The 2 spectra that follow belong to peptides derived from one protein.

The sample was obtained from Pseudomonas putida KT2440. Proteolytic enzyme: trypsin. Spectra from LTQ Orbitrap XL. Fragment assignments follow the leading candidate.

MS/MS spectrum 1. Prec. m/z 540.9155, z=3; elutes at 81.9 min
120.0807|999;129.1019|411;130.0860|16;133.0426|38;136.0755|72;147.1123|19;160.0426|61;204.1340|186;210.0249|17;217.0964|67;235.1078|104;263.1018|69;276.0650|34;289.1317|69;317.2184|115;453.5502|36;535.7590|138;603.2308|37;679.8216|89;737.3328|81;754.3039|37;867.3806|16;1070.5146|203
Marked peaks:
  120.0807 imm. F
  129.1019 y1-H2O+
  130.0860 y1-NH3+
  133.0426 imm. C(cam)
  147.1123 y1+
  204.1340 y2+
  235.1078 a2+
  263.1018 b2+
  276.0650 internal DC[+57.0215]
  289.1317 internal C[+57.0215]K
  317.2184 y3+
  453.5502 y11+++
  535.7590 y9++
  603.2308 b9++
  679.8216 y11++
  737.3328 y12++
  754.3039 internal PC[+57.0215]EMHV
  1070.5146 y9+
Best match: FDC[+57.0215]KPC[+57.0215]EMHVIGK
Estimated confidence: 0.99

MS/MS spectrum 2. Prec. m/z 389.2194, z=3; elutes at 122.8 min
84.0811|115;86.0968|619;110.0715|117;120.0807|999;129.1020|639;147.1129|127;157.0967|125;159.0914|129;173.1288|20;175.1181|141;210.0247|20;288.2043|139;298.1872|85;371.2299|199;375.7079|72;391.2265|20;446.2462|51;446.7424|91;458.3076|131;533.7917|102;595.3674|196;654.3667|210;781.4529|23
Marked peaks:
  86.0968 imm. L/I
  110.0715 imm. H
  129.1020 a2+
  157.0967 b2+
  159.0914 imm. W
  175.1181 y1+
  288.2043 y2+
  298.1872 y5++
  391.2265 y6++
  446.7424 y7-H2O++
  458.3076 y4+
  533.7917 y9++
  595.3674 y5+
  781.4529 y6+
Best match: VGVEWHAVLR
Estimated confidence: 0.99

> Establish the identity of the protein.
Peptidase (ydcP, Q88H64).

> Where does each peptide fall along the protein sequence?
VGVEWHAVLR (419-428), FDCKPCEMHVIGK (618-630).

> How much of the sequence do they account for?
Residues covered: 23; residues in the protein: 666; coverage: 3%.